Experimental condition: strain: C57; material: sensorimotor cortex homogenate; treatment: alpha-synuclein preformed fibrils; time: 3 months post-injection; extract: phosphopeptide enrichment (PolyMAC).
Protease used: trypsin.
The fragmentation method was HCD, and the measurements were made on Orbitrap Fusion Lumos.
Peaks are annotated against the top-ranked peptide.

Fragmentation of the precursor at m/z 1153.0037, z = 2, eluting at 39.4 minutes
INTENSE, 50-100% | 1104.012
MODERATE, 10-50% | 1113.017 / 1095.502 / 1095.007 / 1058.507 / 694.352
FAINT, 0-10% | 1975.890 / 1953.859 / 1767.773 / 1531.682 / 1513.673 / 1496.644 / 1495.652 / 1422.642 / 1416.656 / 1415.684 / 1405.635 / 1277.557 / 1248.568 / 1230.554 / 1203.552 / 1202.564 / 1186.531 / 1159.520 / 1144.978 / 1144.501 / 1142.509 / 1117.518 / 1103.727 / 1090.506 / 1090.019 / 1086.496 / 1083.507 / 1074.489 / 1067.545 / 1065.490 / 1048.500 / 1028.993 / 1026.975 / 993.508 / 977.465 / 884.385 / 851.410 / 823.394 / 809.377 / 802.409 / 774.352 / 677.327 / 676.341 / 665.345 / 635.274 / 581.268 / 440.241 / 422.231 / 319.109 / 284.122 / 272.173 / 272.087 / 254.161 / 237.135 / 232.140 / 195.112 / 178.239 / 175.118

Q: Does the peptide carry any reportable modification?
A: Yes, namely carbamidomethylation on C8 and phosphorylation on S9.

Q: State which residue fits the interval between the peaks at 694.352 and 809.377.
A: Difference 115.025, in line with aspartate (D) (residue mass 115.027).

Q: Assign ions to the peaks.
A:
* 1104.012 = precursor-H3PO4++
* 694.352 = y6
* 1513.673 = b13-H3PO4
* 232.140 = y2
* 254.161 = b2
* 977.465 = y9
* 1159.520 = b9-H3PO4
* 1048.500 = y10
* 1230.554 = b10-H3PO4
* 1090.506 = b8
* 1496.644 = b12
* 581.268 = y5
* 422.231 = b3-H2O
* 1405.635 = y13-H3PO4
* 175.118 = y1
* 1144.501 = precursor-NH3++
* 802.409 = b6
* 676.341 = y6-H2O
* 665.345 = b5
* 440.241 = b3
* 1975.890 = b17-H3PO4
* 1117.518 = y11-H3PO4
* 1953.859 = y17-H3PO4
* 284.122 = PAD internal
* 677.327 = y6-NH3
* 1767.773 = y16-H3PO4
* 884.385 = y16-H3PO4++
* 1277.557 = y12-H3PO4
* 237.135 = b2-NH3
* 809.377 = y7

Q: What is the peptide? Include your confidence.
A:
1. RPWPQHQC(cam)S(ph)APADLGYEGR (prob. 99%)

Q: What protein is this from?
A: Protein phosphatase 1E (Ppm1e, Q80TL0), residues 524 to 542.

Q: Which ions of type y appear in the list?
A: y1, y2, y5, y6, y7, y9 and y10.

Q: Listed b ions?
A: b2, b3, b5, b6, b8 and b12.